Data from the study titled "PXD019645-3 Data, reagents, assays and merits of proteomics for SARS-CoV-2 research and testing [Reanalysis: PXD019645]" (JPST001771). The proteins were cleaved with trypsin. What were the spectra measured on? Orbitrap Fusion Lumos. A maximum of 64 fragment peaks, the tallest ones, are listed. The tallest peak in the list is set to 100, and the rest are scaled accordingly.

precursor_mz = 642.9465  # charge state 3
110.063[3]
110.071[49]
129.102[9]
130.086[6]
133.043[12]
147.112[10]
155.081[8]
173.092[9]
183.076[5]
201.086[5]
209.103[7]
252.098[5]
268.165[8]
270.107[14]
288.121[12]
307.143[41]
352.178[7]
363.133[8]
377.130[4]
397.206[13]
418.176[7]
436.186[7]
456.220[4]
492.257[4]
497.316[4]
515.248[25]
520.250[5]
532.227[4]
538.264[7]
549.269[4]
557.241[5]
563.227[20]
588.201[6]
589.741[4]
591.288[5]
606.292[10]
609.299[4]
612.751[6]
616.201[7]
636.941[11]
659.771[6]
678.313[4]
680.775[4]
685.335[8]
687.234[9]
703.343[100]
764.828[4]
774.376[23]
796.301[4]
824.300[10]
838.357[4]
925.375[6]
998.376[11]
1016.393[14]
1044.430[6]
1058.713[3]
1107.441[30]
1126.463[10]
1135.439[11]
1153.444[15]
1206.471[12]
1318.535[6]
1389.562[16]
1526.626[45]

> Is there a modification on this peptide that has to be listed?
Yes, record carbamidomethylation on C8, carbamidomethylation on C9 and carbamidomethylation on C16.

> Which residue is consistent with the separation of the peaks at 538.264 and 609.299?
The peaks are 71.035 apart, matching alanine (A) with residue mass 71.037.

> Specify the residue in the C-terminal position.
K (lysine).

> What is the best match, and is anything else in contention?
EASIHASC[Carbamidomethyl]C[Carbamidomethyl]HAPGLEC[Carbamidomethyl]K - confident

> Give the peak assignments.
703.343 -> y6, 110.071 -> H immonium, 1526.626 -> y13, 307.143 -> y2, 774.376 -> y7, 1389.562 -> y12, 1153.444 -> b10, 270.107 -> b3-H2O, 1016.393 -> b9, 397.206 -> internal PGLE, 1206.471 -> b11-H2O, 133.043 -> C(cam) immonium, 288.121 -> b3, 1135.439 -> b10-H2O, 636.941 -> prec-H2O+++, 998.376 -> b9-H2O, 147.112 -> y1, 606.292 -> y5, 129.102 -> y1-H2O, 173.092 -> a2, 685.335 -> y6-H2O, 268.165 -> internal PGL, 155.081 -> internal PG, 538.264 -> b5, 209.103 -> internal HA, 352.178 -> y6++, 418.176 -> y3-H2O, 436.186 -> y3, 130.086 -> y1-NH3, 612.751 -> b11++, 1318.535 -> y11, 659.771 -> y11++, 520.250 -> b5-H2O, 591.288 -> b6-H2O, 201.086 -> b2, 183.076 -> b2-H2O, 557.241 -> internal PGLEC[Carbamidomethyl], 609.299 -> b6, 680.775 -> b13-H2O++, 838.357 -> b8-H2O, 456.220 -> y8++, 549.269 -> y4, 678.313 -> b7-H2O

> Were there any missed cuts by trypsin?
None.